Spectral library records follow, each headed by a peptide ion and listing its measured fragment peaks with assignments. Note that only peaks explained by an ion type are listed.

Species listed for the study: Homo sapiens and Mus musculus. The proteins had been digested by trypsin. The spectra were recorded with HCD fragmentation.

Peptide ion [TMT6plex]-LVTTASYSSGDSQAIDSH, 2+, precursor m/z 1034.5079
	110.071 Th / 31.91 H immonium
	136.075 Th / 10.50 Y immonium
	156.076 Th / 87.94 y(1)
	216.099 Th / 6.88 internal SQ
	225.098 Th / 31.84 y(2)-H2O
	230.169 Th / 100.00 tag ion
	243.108 Th / 52.20 y(2)
	287.136 Th / 5.77 internal SQA
	315.258 Th / 36.69 a(1)
	340.124 Th / 7.65 y(3)-H2O
	343.254 Th / 67.04 b(1)
	347.119 Th / 12.67 internal SSGD
	358.136 Th / 39.14 y(3)
	414.326 Th / 11.65 a(2)
	442.321 Th / 37.08 b(2)
	471.221 Th / 17.22 y(4)
	542.256 Th / 9.80 y(5)
	543.368 Th / 28.88 b(3)
	626.406 Th / 13.60 b(4)-H2O
	644.417 Th / 32.86 b(4)
	715.454 Th / 36.74 b(5)
	784.475 Th / 22.34 b(6)-H2O
	802.484 Th / 47.58 b(6)
	947.530 Th / 21.63 b(7)-H2O
	965.543 Th / 22.83 b(7)
	1052.576 Th / 25.93 b(8)
	1311.648 Th / 22.97 b(11)
	1526.751 Th / 15.00 b(13)
Assignment confidence: 99%

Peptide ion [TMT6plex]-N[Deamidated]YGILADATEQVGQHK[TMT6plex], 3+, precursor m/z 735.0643
	110.071 Th / 22.66 H immonium
	230.170 Th / 78.77 tag ion
	231.097 Th / 8.69 internal TE
	257.171 Th / 31.64 y(2)++
	258.109 Th / 12.39 internal EQ
	300.156 Th / 23.94 internal LAD
	312.688 Th / 12.80 y(3)-NH3++
	341.147 Th / 9.98 internal TEQ-H2O
	345.198 Th / 89.38 b(1)
	349.712 Th / 27.07 y(4)++
	359.158 Th / 9.77 internal TEQ
	376.277 Th / 90.40 y(1)
	399.247 Th / 15.64 y(5)++
	454.763 Th / 16.35 y(6)-NH3++
	508.265 Th / 8.01 b(2)
	513.336 Th / 77.37 y(2)
	565.289 Th / 18.26 b(3)
	641.396 Th / 14.36 y(3)
	650.377 Th / 13.72 a(4)
	678.369 Th / 100.00 b(4)
	681.395 Th / 10.16 y(4)-NH3
	698.419 Th / 94.28 y(4)
	791.453 Th / 56.77 b(5)
	797.486 Th / 32.25 y(5)
	862.492 Th / 30.58 b(6)
	908.521 Th / 12.02 y(6)-NH3
	925.542 Th / 13.93 y(6)
	977.521 Th / 54.83 b(7)
	1048.558 Th / 22.06 b(8)
	1054.593 Th / 14.50 y(7)
	1149.610 Th / 13.54 b(9)
	1155.635 Th / 8.53 y(8)
	1278.651 Th / 23.05 b(10)
	1406.717 Th / 8.04 b(11)
Assignment confidence: 99%

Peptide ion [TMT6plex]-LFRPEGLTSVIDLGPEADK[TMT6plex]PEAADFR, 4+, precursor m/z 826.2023
	120.081 Th / 5.91 F immonium
	175.119 Th / 13.68 y(1)
	230.170 Th / 61.96 tag ion
	305.161 Th / 6.73 y(2)-NH3
	322.187 Th / 100.00 y(2)
	436.763 Th / 5.78 b(5)++
	579.289 Th / 4.77 y(5)
	581.824 Th / 24.33 y(8)++
	615.856 Th / 14.67 b(9)++
	665.391 Th / 13.70 b(10)++
	665.891 Th / 16.28 b(10)++ isotope
	674.856 Th / 4.95 y(10)++
	721.933 Th / 7.53 b(11)++
	722.433 Th / 9.09 b(11)++ isotope
	770.427 Th / 4.90 internal PEADK[TMT6plex]
	779.444 Th / 42.49 b(12)++
	779.946 Th / 57.06 b(12)++ isotope
	787.906 Th / 6.31 y(12)++
	788.403 Th / 8.12 y(12)++ isotope
	805.391 Th / 11.78 y(7)
	816.415 Th / 8.06 y(13)++
	816.914 Th / 11.41 y(13)++ isotope
	835.986 Th / 6.19 b(13)++
	836.486 Th / 7.71 b(13)++ isotope
	864.490 Th / 6.38 b(14)++
	872.957 Th / 6.72 y(14)++
	873.459 Th / 11.59 y(14)++ isotope
	1277.673 Th / 5.05 y(9)
	1557.876 Th / 6.38 b(12)
	1558.881 Th / 7.41 b(12) isotope
Assignment confidence: 99%

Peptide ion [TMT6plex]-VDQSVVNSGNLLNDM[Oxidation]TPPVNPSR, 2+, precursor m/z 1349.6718
	175.119 Th / 12.72 y(1)
	230.170 Th / 65.48 tag ion
	301.242 Th / 23.49 a(1)
	329.238 Th / 33.20 b(1)
	359.205 Th / 30.74 y(3)
	408.224 Th / 18.37 internal PPVN
	444.264 Th / 100.00 b(2)
	572.321 Th / 38.06 b(3)
	631.359 Th / 19.41 a(4)
	659.355 Th / 57.42 b(4)
	669.367 Th / 20.30 y(6)
	730.428 Th / 36.94 a(5)
	749.396 Th / 22.61 y(7)-NH3
	758.422 Th / 70.95 b(5)
	766.420 Th / 99.56 y(7)
	857.488 Th / 36.25 b(6)
	950.500 Th / 51.17 y(9)-CH4SO
	971.541 Th / 22.42 b(7)
	1014.504 Th / 15.95 y(9)
	1115.601 Th / 17.37 b(9)
Assignment confidence: 90%

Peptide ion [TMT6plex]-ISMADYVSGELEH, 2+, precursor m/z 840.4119
	110.071 Th / 44.82 H immonium
	136.075 Th / 18.71 Y immonium
	156.076 Th / 87.79 y(1)
	187.072 Th / 6.57 internal AD
	230.170 Th / 66.55 tag ion
	267.108 Th / 29.81 y(2)-H2O
	285.120 Th / 13.38 y(2)
	315.259 Th / 13.09 a(1)
	343.254 Th / 19.60 b(1)
	398.202 Th / 8.65 y(3)
	430.286 Th / 15.31 b(2)
	561.332 Th / 14.05 b(3)
	632.366 Th / 13.70 b(4)
	747.390 Th / 100.00 b(5)
	882.457 Th / 9.05 a(6)
	910.452 Th / 45.29 b(6)
	1009.523 Th / 27.49 b(7)
	1096.559 Th / 11.76 b(8)
	1153.590 Th / 11.40 b(9)
	1282.615 Th / 25.76 b(10)
Assignment confidence: 99%